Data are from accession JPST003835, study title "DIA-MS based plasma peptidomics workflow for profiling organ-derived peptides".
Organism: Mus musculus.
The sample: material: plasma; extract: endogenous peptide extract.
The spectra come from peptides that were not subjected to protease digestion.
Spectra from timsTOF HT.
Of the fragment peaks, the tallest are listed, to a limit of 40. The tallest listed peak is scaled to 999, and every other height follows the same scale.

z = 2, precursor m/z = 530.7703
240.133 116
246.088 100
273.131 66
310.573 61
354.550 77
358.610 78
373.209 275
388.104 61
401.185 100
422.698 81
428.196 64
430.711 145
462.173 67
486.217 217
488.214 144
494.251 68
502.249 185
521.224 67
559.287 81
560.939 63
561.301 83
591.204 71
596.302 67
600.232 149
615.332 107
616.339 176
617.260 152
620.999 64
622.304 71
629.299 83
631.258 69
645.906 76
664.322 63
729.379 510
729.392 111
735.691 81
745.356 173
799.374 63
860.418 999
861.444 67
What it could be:
* SLMNLEEKP, 0.99
Molecular formula: C45H77N11O16S
Calculated mass: 1059.5270 Da
Precursor mass error: -0.9 ppm
Matched intensity: 54%
Cleavages seen: 5 of 8
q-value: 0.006
From protein: Apolipoprotein A-II (Apoa2, P09813)
Position in protein: 89-97
Taxon: Mus musculus
Measured neutral mass: 1059.526 Da
Order not fixed by the main ion series: S1-L2, E7-P9
What each peak is:
246.088: int. MN
373.209: y3
428.196: b4-H2O
430.711: y7^2
486.217: int. NLEE
488.214: int. MNLE
502.249: y4
559.287: b5
615.332: y5
729.379: y6
799.374: b7-H2O
860.418: y7